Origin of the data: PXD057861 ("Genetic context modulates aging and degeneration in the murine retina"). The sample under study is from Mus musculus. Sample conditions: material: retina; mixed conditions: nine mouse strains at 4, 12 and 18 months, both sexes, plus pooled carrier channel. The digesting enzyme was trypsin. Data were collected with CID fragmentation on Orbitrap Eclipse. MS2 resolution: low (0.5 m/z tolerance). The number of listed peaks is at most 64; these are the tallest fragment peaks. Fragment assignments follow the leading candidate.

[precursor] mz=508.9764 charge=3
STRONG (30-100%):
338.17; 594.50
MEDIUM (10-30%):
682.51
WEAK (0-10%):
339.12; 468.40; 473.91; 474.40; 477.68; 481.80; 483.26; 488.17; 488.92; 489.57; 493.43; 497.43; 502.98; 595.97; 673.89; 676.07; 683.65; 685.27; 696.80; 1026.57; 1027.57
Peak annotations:
y2 338.17
b5^2 594.50
b6^2 676.07
p-18^3 502.98
Top hit: (+304.21)-K(+304.21)VVHDYR 80%
Neutral mass: 1523.907 Da